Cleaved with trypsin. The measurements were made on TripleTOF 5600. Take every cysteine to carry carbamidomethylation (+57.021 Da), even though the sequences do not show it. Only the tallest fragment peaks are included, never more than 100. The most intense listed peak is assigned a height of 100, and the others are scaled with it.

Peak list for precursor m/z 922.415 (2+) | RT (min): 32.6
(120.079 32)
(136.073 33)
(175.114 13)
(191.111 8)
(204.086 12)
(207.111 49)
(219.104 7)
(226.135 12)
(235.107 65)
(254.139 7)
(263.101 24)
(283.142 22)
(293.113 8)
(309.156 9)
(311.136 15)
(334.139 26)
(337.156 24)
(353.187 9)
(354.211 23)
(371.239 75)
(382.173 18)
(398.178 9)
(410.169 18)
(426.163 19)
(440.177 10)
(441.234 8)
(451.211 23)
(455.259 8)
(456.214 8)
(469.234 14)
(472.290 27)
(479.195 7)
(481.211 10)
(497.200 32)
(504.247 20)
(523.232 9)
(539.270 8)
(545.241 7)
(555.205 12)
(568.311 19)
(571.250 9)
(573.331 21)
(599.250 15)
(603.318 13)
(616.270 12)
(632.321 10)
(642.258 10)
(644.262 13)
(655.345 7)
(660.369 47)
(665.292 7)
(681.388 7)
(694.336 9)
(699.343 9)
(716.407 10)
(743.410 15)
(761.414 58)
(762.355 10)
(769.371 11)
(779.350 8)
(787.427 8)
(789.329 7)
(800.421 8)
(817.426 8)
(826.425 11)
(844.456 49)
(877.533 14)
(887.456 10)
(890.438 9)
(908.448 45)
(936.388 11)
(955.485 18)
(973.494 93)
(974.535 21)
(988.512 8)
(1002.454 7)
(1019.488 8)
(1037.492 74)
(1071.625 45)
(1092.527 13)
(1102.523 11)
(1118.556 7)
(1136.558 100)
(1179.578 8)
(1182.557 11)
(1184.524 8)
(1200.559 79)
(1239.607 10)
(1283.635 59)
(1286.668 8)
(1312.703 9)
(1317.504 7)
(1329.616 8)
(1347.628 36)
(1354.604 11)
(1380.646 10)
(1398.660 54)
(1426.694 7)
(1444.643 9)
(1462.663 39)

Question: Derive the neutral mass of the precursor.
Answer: First m/z − 1.00728, then × 2: 1842.815 Da.

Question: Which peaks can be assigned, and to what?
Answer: 371.239 [y3], 472.290 [y4], 573.331 [y5], 660.369 [y6], 761.414 [y7], 908.448 [y8], 1037.492 [y9], 1200.559 [y10], 1347.628 [y11], 1462.663 [y12], 235.107 [b2], 382.173 [b3], 497.200 [b4], 644.262 [b5], 936.388 [b7], 354.211 [y3-NH3], 455.259 [y4-NH3], 743.410 [y7-H2O], 844.456 [y8-CH4SO], 890.438 [y8-H2O], 973.494 [y9-CH4SO], 1019.488 [y9-H2O], 1136.558 [y10-CH4SO], 1182.557 [y10-H2O], 1329.616 [y11-H2O], 1398.660 [y12-CH4SO], 1444.643 [y12-H2O], 479.195 [b4-H2O], 789.329 [b6-H2O], 207.111 [a2], 263.101 [int FD], 283.142 [int FY-CO], 293.113 [int YE], 311.136 [int FY], 334.139 [int AFD], 410.169 [int FDF], 426.163 [int DFY], 440.177 [int FYE], 481.211 [int AFDF], 555.205 [int DFYE], 120.079 [immonium F], 136.073 [immonium Y]

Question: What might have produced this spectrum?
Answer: YAFDFYEM(+15.99)TSTTPVR, probability 99%

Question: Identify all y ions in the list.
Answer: y3, y4, y5, y6, y7, y8, y9, y10, y11 and y12.

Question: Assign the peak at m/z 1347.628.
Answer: m/z 1347.628 is y11: the last 11 residues (FYEMTSTTPVR), charge 1+.

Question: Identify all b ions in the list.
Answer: b2, b3, b4, b5 and b7.